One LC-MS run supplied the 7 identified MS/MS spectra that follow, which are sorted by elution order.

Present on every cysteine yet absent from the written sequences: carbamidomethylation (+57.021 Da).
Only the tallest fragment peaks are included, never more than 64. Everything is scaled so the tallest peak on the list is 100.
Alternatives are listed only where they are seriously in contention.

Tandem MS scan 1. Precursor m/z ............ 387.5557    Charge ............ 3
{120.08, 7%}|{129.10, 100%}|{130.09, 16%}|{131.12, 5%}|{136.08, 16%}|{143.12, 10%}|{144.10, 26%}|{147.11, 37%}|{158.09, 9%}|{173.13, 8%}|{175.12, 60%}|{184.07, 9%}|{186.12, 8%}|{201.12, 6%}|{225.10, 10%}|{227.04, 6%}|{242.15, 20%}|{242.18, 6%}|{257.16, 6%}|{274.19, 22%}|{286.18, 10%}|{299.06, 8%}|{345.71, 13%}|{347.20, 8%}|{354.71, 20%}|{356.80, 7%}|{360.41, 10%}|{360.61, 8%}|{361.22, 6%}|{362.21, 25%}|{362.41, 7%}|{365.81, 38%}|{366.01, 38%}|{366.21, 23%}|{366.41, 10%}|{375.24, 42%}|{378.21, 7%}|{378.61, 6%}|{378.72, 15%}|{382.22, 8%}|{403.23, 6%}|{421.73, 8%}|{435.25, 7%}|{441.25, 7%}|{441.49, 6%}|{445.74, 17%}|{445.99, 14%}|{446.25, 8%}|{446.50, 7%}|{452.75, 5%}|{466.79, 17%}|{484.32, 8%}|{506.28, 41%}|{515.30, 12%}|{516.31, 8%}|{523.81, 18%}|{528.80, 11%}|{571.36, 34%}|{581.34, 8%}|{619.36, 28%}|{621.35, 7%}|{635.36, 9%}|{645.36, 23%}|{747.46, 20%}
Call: NNGKKLMTVR [0.99]
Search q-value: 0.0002 | Species: Homo sapiens
Annotated peaks:
{120.08, 7%} "n/a"|{129.10, 100%} "n/a"|{130.09, 16%} "n/a"|{131.12, 5%} "n/a"|{136.08, 16%} "n/a"|{143.12, 10%} "n/a"|{144.10, 26%} "n/a"|{147.11, 37%} "n/a"|{158.09, 9%} "y1-NH3"|{173.13, 8%} "n/a"|{175.12, 60%} "y1"|{184.07, 9%} "n/a"|{186.12, 8%} "n/a"|{201.12, 6%} "n/a"|{225.10, 10%} "n/a"|{227.04, 6%} "n/a"|{242.15, 20%} "n/a"|{242.18, 6%} "n/a"|{257.16, 6%} "y2-NH3"|{274.19, 22%} "y2"|{286.18, 10%} "n/a"|{299.06, 8%} "n/a"|{345.71, 13%} "n/a"|{347.20, 8%} "n/a"|{354.71, 20%} "n/a"|{356.80, 7%} "n/a"|{360.41, 10%} "n/a"|{360.61, 8%} "n/a"|{361.22, 6%} "n/a"|{362.21, 25%} "n/a"|{362.41, 7%} "n/a"|{365.81, 38%} "n/a"|{366.01, 38%} "n/a"|{366.21, 23%} "n/a"|{366.41, 10%} "n/a"|{375.24, 42%} "y3"|{378.21, 7%} "n/a"|{378.61, 6%} "n/a"|{378.72, 15%} "n/a"|{382.22, 8%} "n/a"|{403.23, 6%} "n/a"|{421.73, 8%} "n/a"|{435.25, 7%} "n/a"|{441.25, 7%} "n/a"|{441.49, 6%} "n/a"|{445.74, 17%} "n/a"|{445.99, 14%} "n/a"|{446.25, 8%} "n/a"|{446.50, 7%} "n/a"|{452.75, 5%} "n/a"|{466.79, 17%} "y8++"|{484.32, 8%} "n/a"|{506.28, 41%} "y4"|{515.30, 12%} "y9-NH3++"|{516.31, 8%} "n/a"|{523.81, 18%} "y9++"|{528.80, 11%} "n/a"|{571.36, 34%} "n/a"|{581.34, 8%} "n/a"|{619.36, 28%} "y5"|{621.35, 7%} "n/a"|{635.36, 9%} "n/a"|{645.36, 23%} "n/a"|{747.46, 20%} "y6"

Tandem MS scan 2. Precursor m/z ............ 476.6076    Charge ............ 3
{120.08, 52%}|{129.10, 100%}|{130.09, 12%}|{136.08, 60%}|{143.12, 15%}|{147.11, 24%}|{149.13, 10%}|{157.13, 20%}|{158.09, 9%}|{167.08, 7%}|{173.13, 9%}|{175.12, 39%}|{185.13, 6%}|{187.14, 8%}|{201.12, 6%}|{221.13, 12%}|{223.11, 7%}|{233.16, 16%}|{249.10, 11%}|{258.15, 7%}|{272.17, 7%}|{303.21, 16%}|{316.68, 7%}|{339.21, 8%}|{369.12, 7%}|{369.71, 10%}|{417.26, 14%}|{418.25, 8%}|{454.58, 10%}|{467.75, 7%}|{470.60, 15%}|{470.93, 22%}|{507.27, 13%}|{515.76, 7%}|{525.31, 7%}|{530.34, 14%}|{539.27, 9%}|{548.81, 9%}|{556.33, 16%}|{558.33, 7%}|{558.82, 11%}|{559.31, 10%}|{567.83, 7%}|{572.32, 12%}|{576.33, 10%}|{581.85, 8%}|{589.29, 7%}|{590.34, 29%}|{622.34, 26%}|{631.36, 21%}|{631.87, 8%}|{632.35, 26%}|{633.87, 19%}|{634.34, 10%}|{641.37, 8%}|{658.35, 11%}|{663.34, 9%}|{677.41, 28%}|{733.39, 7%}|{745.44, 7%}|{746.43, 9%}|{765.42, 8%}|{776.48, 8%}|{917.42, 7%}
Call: QHLSSVVFIKNR [0.98]
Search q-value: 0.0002 | Species: Homo sapiens
Annotated peaks:
{120.08, 52%} "immonium F"|{129.10, 100%} "n/a"|{130.09, 12%} "n/a"|{136.08, 60%} "n/a"|{143.12, 15%} "n/a"|{147.11, 24%} "n/a"|{149.13, 10%} "n/a"|{157.13, 20%} "n/a"|{158.09, 9%} "y1-NH3"|{167.08, 7%} "n/a"|{173.13, 9%} "n/a"|{175.12, 39%} "y1"|{185.13, 6%} "n/a"|{187.14, 8%} "n/a"|{201.12, 6%} "n/a"|{221.13, 12%} "n/a"|{223.11, 7%} "n/a"|{233.16, 16%} "n/a"|{249.10, 11%} "b2-NH3"|{258.15, 7%} "n/a"|{272.17, 7%} "n/a"|{303.21, 16%} "n/a"|{316.68, 7%} "n/a"|{339.21, 8%} "y5++"|{369.12, 7%} "n/a"|{369.71, 10%} "n/a"|{417.26, 14%} "y3"|{418.25, 8%} "n/a"|{454.58, 10%} "n/a"|{467.75, 7%} "n/a"|{470.60, 15%} "p-H2O+++"|{470.93, 22%} "p-NH3+++"|{507.27, 13%} "n/a"|{515.76, 7%} "n/a"|{525.31, 7%} "y9++"|{530.34, 14%} "y4"|{539.27, 9%} "n/a"|{548.81, 9%} "n/a"|{556.33, 16%} "n/a"|{558.33, 7%} "n/a"|{558.82, 11%} "n/a"|{559.31, 10%} "n/a"|{567.83, 7%} "n/a"|{572.32, 12%} "n/a"|{576.33, 10%} "n/a"|{581.85, 8%} "y10++"|{589.29, 7%} "n/a"|{590.34, 29%} "n/a"|{622.34, 26%} "n/a"|{631.36, 21%} "n/a"|{631.87, 8%} "n/a"|{632.35, 26%} "n/a"|{633.87, 19%} "n/a"|{634.34, 10%} "b6-H2O"|{641.37, 8%} "y11-H2O++"|{658.35, 11%} "n/a"|{663.34, 9%} "n/a"|{677.41, 28%} "y5"|{733.39, 7%} "b7-H2O"|{745.44, 7%} "n/a"|{746.43, 9%} "n/a"|{765.42, 8%} "n/a"|{776.48, 8%} "y6"|{917.42, 7%} "n/a"

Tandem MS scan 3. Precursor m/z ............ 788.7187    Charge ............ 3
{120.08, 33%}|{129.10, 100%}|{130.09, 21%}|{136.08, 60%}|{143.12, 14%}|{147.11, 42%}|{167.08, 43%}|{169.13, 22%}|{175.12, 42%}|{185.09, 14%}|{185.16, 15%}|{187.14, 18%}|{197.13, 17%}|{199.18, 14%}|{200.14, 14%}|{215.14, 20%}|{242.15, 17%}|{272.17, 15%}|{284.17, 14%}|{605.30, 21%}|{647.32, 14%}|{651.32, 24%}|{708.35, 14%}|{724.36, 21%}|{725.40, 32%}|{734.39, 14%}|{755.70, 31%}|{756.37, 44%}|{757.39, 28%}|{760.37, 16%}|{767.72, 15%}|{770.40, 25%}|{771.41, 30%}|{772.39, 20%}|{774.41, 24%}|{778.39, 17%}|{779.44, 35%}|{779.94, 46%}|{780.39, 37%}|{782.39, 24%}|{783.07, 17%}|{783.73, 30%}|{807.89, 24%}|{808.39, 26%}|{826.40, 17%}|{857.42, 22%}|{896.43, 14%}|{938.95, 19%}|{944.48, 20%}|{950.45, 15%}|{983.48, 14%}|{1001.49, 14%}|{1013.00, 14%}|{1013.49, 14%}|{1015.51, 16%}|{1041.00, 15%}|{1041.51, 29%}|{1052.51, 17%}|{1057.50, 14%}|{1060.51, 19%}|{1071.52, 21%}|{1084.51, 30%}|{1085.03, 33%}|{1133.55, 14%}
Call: VPSGFYVGSYVHGAM(+15.99)QSPSLHK [0.90]
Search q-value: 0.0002 | Species: Homo sapiens
Annotated peaks:
{120.08, 33%} "immonium F"|{129.10, 100%} "y1-H2O"|{130.09, 21%} "y1-NH3"|{136.08, 60%} "immonium Y"|{143.12, 14%} "n/a"|{147.11, 42%} "y1"|{167.08, 43%} "n/a"|{169.13, 22%} "a2"|{175.12, 42%} "n/a"|{185.09, 14%} "n/a"|{185.16, 15%} "n/a"|{187.14, 18%} "n/a"|{197.13, 17%} "b2"|{199.18, 14%} "n/a"|{200.14, 14%} "n/a"|{215.14, 20%} "n/a"|{242.15, 17%} "n/a"|{272.17, 15%} "n/a"|{284.17, 14%} "y2"|{605.30, 21%} "n/a"|{647.32, 14%} "b12++"|{651.32, 24%} "b6"|{708.35, 14%} "n/a"|{724.36, 21%} "n/a"|{725.40, 32%} "n/a"|{734.39, 14%} "n/a"|{755.70, 31%} "y21+++"|{756.37, 44%} "n/a"|{757.39, 28%} "n/a"|{760.37, 16%} "n/a"|{767.72, 15%} "n/a"|{770.40, 25%} "n/a"|{771.41, 30%} "n/a"|{772.39, 20%} "n/a"|{774.41, 24%} "n/a"|{778.39, 17%} "n/a"|{779.44, 35%} "n/a"|{779.94, 46%} "n/a"|{780.39, 37%} "n/a"|{782.39, 24%} "n/a"|{783.07, 17%} "n/a"|{783.73, 30%} "n/a"|{807.89, 24%} "y15++"|{808.39, 26%} "y15++ iso1"|{826.40, 17%} "n/a"|{857.42, 22%} "y16++"|{896.43, 14%} "n/a"|{938.95, 19%} "y17++"|{944.48, 20%} "n/a"|{950.45, 15%} "n/a"|{983.48, 14%} "n/a"|{1001.49, 14%} "n/a"|{1013.00, 14%} "n/a"|{1013.49, 14%} "n/a"|{1015.51, 16%} "n/a"|{1041.00, 15%} "b20++"|{1041.51, 29%} "n/a"|{1052.51, 17%} "y20-CH4SO++"|{1057.50, 14%} "b10"|{1060.51, 19%} "n/a"|{1071.52, 21%} "y10"|{1084.51, 30%} "y20++"|{1085.03, 33%} "n/a"|{1133.55, 14%} "n/a"

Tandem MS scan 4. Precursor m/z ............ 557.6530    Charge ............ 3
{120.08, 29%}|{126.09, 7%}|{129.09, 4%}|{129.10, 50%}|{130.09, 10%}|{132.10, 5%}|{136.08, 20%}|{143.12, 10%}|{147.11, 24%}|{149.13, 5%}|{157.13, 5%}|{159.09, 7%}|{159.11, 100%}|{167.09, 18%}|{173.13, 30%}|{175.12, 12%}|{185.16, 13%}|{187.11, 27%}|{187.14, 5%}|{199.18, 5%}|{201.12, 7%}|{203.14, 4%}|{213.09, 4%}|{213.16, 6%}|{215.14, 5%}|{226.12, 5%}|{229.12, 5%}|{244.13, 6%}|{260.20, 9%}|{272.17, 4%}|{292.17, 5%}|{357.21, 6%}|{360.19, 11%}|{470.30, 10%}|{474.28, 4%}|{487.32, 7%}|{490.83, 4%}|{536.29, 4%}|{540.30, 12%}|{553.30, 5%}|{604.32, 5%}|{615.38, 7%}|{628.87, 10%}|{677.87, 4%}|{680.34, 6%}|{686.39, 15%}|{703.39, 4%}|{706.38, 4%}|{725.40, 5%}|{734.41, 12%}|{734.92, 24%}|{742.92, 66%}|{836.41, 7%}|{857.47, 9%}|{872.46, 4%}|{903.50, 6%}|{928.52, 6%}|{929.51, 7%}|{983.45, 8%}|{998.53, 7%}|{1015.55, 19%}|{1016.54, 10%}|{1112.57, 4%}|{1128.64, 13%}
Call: SVLDKLSANQQNILK [0.99]
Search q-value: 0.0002 | Species: Homo sapiens
Annotated peaks:
{120.08, 29%} "n/a"|{126.09, 7%} "n/a"|{129.09, 4%} "n/a"|{129.10, 50%} "y1-H2O"|{130.09, 10%} "y1-NH3"|{132.10, 5%} "n/a"|{136.08, 20%} "n/a"|{143.12, 10%} "n/a"|{147.11, 24%} "y1"|{149.13, 5%} "n/a"|{157.13, 5%} "n/a"|{159.09, 7%} "n/a"|{159.11, 100%} "a2"|{167.09, 18%} "n/a"|{173.13, 30%} "int(LS-CO)"|{175.12, 12%} "n/a"|{185.16, 13%} "int(VL-CO)"|{187.11, 27%} "b2"|{187.14, 5%} "y3++"|{199.18, 5%} "n/a"|{201.12, 7%} "int(LS)"|{203.14, 4%} "n/a"|{213.09, 4%} "n/a"|{213.16, 6%} "int(VL)"|{215.14, 5%} "n/a"|{226.12, 5%} "n/a"|{229.12, 5%} "int(LD)"|{244.13, 6%} "int(DK)"|{260.20, 9%} "y2"|{272.17, 4%} "n/a"|{292.17, 5%} "n/a"|{357.21, 6%} "int(LDK)"|{360.19, 11%} "n/a"|{470.30, 10%} "y4-NH3"|{474.28, 4%} "n/a"|{487.32, 7%} "y4"|{490.83, 4%} "n/a"|{536.29, 4%} "n/a"|{540.30, 12%} "n/a"|{553.30, 5%} "n/a"|{604.32, 5%} "n/a"|{615.38, 7%} "y5"|{628.87, 10%} "y11++"|{677.87, 4%} "y12-NH3++"|{680.34, 6%} "n/a"|{686.39, 15%} "y12++"|{703.39, 4%} "n/a"|{706.38, 4%} "b13++"|{725.40, 5%} "n/a"|{734.41, 12%} "y13-NH3++"|{734.92, 24%} "n/a"|{742.92, 66%} "y13++"|{836.41, 7%} "n/a"|{857.47, 9%} "y7"|{872.46, 4%} "n/a"|{903.50, 6%} "n/a"|{928.52, 6%} "n/a"|{929.51, 7%} "n/a"|{983.45, 8%} "n/a"|{998.53, 7%} "y9-NH3"|{1015.55, 19%} "y9"|{1016.54, 10%} "n/a"|{1112.57, 4%} "n/a"|{1128.64, 13%} "y10"

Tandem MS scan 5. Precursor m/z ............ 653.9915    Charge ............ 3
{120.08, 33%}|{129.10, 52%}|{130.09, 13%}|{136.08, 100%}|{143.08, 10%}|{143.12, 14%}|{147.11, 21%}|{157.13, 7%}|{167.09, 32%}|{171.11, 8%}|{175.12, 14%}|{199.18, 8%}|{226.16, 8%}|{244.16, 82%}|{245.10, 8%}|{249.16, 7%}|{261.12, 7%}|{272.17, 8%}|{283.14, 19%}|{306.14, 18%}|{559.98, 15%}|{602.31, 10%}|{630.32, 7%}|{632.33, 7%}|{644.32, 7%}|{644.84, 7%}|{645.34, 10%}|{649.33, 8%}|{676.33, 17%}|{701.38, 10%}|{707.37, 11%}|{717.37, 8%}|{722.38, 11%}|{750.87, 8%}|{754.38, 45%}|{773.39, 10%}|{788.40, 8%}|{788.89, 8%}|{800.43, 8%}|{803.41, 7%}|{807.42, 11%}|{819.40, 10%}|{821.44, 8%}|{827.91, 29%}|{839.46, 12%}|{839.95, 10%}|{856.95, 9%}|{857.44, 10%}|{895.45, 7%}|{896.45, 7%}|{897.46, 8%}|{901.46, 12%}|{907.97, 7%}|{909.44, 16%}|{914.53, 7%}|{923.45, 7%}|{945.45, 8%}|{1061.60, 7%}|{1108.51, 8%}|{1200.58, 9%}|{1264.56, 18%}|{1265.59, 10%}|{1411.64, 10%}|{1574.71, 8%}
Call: AAYFGVYDTAKGM(+15.99)LPDPK [0.90]
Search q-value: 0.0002
Annotated peaks:
{120.08, 33%} "immonium F"|{129.10, 52%} "y1-H2O"|{130.09, 13%} "y1-NH3"|{136.08, 100%} "immonium Y"|{143.08, 10%} "b2"|{143.12, 14%} "n/a"|{147.11, 21%} "y1"|{157.13, 7%} "n/a"|{167.09, 32%} "n/a"|{171.11, 8%} "n/a"|{175.12, 14%} "n/a"|{199.18, 8%} "n/a"|{226.16, 8%} "y2-H2O"|{244.16, 82%} "y2"|{245.10, 8%} "n/a"|{249.16, 7%} "n/a"|{261.12, 7%} "n/a"|{272.17, 8%} "n/a"|{283.14, 19%} "n/a"|{306.14, 18%} "b3"|{559.98, 15%} "n/a"|{602.31, 10%} "n/a"|{630.32, 7%} "n/a"|{632.33, 7%} "n/a"|{644.32, 7%} "n/a"|{644.84, 7%} "n/a"|{645.34, 10%} "n/a"|{649.33, 8%} "n/a"|{676.33, 17%} "y12++"|{701.38, 10%} "n/a"|{707.37, 11%} "n/a"|{717.37, 8%} "n/a"|{722.38, 11%} "y14-CH4SO++"|{750.87, 8%} "n/a"|{754.38, 45%} "y14++"|{773.39, 10%} "y7"|{788.40, 8%} "n/a"|{788.89, 8%} "n/a"|{800.43, 8%} "n/a"|{803.41, 7%} "n/a"|{807.42, 11%} "n/a"|{819.40, 10%} "y15-NH3++"|{821.44, 8%} "n/a"|{827.91, 29%} "y15++"|{839.46, 12%} "n/a"|{839.95, 10%} "n/a"|{856.95, 9%} "n/a"|{857.44, 10%} "n/a"|{895.45, 7%} "n/a"|{896.45, 7%} "n/a"|{897.46, 8%} "n/a"|{901.46, 12%} "n/a"|{907.97, 7%} "n/a"|{909.44, 16%} "y16++"|{914.53, 7%} "n/a"|{923.45, 7%} "n/a"|{945.45, 8%} "n/a"|{1061.60, 7%} "n/a"|{1108.51, 8%} "n/a"|{1200.58, 9%} "n/a"|{1264.56, 18%} "n/a"|{1265.59, 10%} "n/a"|{1411.64, 10%} "n/a"|{1574.71, 8%} "n/a"

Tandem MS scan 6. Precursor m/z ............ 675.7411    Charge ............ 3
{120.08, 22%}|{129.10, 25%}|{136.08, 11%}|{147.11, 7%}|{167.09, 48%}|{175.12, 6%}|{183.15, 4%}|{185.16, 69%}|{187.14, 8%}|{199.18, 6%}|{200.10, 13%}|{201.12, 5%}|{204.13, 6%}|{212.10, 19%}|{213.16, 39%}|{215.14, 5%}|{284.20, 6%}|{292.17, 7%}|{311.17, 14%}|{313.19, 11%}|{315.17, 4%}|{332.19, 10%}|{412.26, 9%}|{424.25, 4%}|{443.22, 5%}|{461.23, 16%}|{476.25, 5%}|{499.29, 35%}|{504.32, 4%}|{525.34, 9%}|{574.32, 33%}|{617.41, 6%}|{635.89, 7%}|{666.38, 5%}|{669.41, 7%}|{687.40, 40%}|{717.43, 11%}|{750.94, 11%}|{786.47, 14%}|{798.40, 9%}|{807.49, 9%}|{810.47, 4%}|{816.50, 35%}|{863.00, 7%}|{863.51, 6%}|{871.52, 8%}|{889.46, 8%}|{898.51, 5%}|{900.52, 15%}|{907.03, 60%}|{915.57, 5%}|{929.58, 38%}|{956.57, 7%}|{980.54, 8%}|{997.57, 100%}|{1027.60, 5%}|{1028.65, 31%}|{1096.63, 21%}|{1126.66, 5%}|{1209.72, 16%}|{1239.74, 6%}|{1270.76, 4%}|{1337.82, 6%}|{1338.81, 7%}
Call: LVAQLYKIVPNVLLEQGK [0.99]
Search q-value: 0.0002 | Species: Homo sapiens
Annotated peaks:
{120.08, 22%} "n/a"|{129.10, 25%} "y1-H2O"|{136.08, 11%} "immonium Y"|{147.11, 7%} "y1"|{167.09, 48%} "n/a"|{175.12, 6%} "n/a"|{183.15, 4%} "n/a"|{185.16, 69%} "a2"|{187.14, 8%} "n/a"|{199.18, 6%} "n/a"|{200.10, 13%} "int(AQ)"|{201.12, 5%} "n/a"|{204.13, 6%} "y2"|{212.10, 19%} "int(PN)"|{213.16, 39%} "b2"|{215.14, 5%} "n/a"|{284.20, 6%} "b3"|{292.17, 7%} "int(YK)"|{311.17, 14%} "int(VPN)"|{313.19, 11%} "int(AQL)"|{315.17, 4%} "y3-NH3"|{332.19, 10%} "y3"|{412.26, 9%} "b4"|{424.25, 4%} "int(IVPN)"|{443.22, 5%} "y4-H2O"|{461.23, 16%} "y4"|{476.25, 5%} "int(AQLY)"|{499.29, 35%} "y9++"|{504.32, 4%} "int(YKIV)"|{525.34, 9%} "b5"|{574.32, 33%} "y5"|{617.41, 6%} "n/a"|{635.89, 7%} "n/a"|{666.38, 5%} "int(PNVLLE)"|{669.41, 7%} "y12++"|{687.40, 40%} "y6"|{717.43, 11%} "n/a"|{750.94, 11%} "y13++"|{786.47, 14%} "y7"|{798.40, 9%} "n/a"|{807.49, 9%} "y14++"|{810.47, 4%} "n/a"|{816.50, 35%} "b7"|{863.00, 7%} "y15-NH3++"|{863.51, 6%} "n/a"|{871.52, 8%} "y15++"|{889.46, 8%} "n/a"|{898.51, 5%} "y16-NH3++"|{900.52, 15%} "y8"|{907.03, 60%} "y16++"|{915.57, 5%} "n/a"|{929.58, 38%} "b8"|{956.57, 7%} "y17++"|{980.54, 8%} "y9-NH3"|{997.57, 100%} "y9"|{1027.60, 5%} "n/a"|{1028.65, 31%} "b9"|{1096.63, 21%} "y10"|{1126.66, 5%} "n/a"|{1209.72, 16%} "y11"|{1239.74, 6%} "b11"|{1270.76, 4%} "n/a"|{1337.82, 6%} "y12"|{1338.81, 7%} "b12"

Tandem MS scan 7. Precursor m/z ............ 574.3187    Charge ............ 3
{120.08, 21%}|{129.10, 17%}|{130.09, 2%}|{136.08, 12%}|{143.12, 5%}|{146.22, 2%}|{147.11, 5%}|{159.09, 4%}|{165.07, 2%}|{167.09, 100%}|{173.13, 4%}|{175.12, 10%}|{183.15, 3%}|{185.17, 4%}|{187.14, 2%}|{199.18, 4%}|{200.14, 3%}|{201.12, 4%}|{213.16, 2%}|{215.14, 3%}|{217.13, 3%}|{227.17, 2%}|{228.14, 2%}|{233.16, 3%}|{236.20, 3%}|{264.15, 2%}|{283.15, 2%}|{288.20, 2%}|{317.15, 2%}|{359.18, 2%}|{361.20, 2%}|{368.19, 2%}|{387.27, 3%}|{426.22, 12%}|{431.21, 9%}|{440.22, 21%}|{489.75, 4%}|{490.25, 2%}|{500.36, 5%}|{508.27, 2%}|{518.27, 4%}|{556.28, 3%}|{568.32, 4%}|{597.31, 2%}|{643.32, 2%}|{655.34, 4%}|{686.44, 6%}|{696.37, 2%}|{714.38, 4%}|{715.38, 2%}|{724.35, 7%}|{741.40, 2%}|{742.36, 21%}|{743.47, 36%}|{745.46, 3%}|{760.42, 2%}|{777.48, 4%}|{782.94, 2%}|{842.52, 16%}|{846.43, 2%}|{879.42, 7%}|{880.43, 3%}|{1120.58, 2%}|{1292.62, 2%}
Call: RGFFFSHVGWLLVR [0.99]
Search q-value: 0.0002 | Species: Homo sapiens
Annotated peaks:
{120.08, 21%} "immonium F"|{129.10, 17%} "n/a"|{130.09, 2%} "n/a"|{136.08, 12%} "n/a"|{143.12, 5%} "n/a"|{146.22, 2%} "n/a"|{147.11, 5%} "n/a"|{159.09, 4%} "immonium W"|{165.07, 2%} "n/a"|{167.09, 100%} "n/a"|{173.13, 4%} "n/a"|{175.12, 10%} "y1"|{183.15, 3%} "n/a"|{185.17, 4%} "int(LV-CO)"|{187.14, 2%} "n/a"|{199.18, 4%} "int(LL-CO)"|{200.14, 3%} "n/a"|{201.12, 4%} "n/a"|{213.16, 2%} "int(LV)"|{215.14, 3%} "n/a"|{217.13, 3%} "n/a"|{227.17, 2%} "int(LL)"|{228.14, 2%} "n/a"|{233.16, 3%} "n/a"|{236.20, 3%} "n/a"|{264.15, 2%} "n/a"|{283.15, 2%} "n/a"|{288.20, 2%} "n/a"|{317.15, 2%} "n/a"|{359.18, 2%} "n/a"|{361.20, 2%} "b3"|{368.19, 2%} "n/a"|{387.27, 3%} "y3"|{426.22, 12%} "n/a"|{431.21, 9%} "b7-H2O++"|{440.22, 21%} "b7++"|{489.75, 4%} "b8++"|{490.25, 2%} "b4-H2O"|{500.36, 5%} "y4"|{508.27, 2%} "b4"|{518.27, 4%} "b9++"|{556.28, 3%} "n/a"|{568.32, 4%} "p-H2O+++"|{597.31, 2%} "n/a"|{643.32, 2%} "n/a"|{655.34, 4%} "b5"|{686.44, 6%} "y5"|{696.37, 2%} "n/a"|{714.38, 4%} "n/a"|{715.38, 2%} "b12-H2O++"|{724.35, 7%} "b6-H2O"|{741.40, 2%} "n/a"|{742.36, 21%} "b6"|{743.47, 36%} "y6"|{745.46, 3%} "n/a"|{760.42, 2%} "n/a"|{777.48, 4%} "n/a"|{782.94, 2%} "y13++"|{842.52, 16%} "y7"|{846.43, 2%} "n/a"|{879.42, 7%} "b7"|{880.43, 3%} "n/a"|{1120.58, 2%} "n/a"|{1292.62, 2%} "n/a"

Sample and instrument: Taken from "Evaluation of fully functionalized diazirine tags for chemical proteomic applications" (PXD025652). The sample is from Homo sapiens. The protease used was trypsin. Recorded with HCD fragmentation (instrument: Orbitrap Fusion Lumos).